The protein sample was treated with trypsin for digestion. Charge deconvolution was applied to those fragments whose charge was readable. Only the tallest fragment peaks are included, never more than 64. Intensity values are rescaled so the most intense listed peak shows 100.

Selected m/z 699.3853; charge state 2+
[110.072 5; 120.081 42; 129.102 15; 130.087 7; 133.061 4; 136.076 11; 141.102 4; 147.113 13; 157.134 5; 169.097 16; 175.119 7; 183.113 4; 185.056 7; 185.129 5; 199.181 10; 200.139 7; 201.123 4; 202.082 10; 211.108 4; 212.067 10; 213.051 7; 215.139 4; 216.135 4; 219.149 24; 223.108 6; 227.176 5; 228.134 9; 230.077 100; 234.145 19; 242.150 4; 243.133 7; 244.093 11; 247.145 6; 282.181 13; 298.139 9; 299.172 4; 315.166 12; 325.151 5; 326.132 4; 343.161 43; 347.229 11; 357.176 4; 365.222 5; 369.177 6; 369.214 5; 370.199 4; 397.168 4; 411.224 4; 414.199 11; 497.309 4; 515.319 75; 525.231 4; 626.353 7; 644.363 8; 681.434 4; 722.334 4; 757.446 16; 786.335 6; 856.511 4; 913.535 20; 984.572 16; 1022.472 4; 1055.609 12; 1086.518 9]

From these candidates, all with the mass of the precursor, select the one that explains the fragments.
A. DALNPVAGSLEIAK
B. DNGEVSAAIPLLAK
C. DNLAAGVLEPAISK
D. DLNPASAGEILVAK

C

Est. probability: 99%
Labelled peaks: 129.102: y1-H2O, 130.087: y1-NH3, 141.102: internal-PA-CO, 147.113: y1, 157.134: internal-LA-CO, 169.097: internal-PA, 183.113: internal-IS-H2O, 185.129: internal-LA, 200.139: internal-NL-CO, 201.123: internal-IS, 202.082: a2, 212.067: b2-H2O, 213.051: b2-NH3, 215.139: internal-LE-CO, 216.135: y2-H2O, 228.134: internal-NL, 230.077: b2, 234.145: y2, 243.133: internal-LE, 282.181: internal-PAI, 298.139: internal-EPA, 299.172: internal-NLA, 315.166: a3, 325.151: b3-H2O, 326.132: b3-NH3, 343.161: b3, 347.229: y3, 369.214: internal-PAIS, 397.168: b4-NH3, 411.224: internal-LEPA, 414.199: b4, 497.309: y5-H2O, 515.319: y5, 525.231: b6-NH3, 626.353: y6-H2O, 644.363: y6, 757.446: y7, 856.511: y8, 913.535: y9, 984.572: y10, 1055.609: y11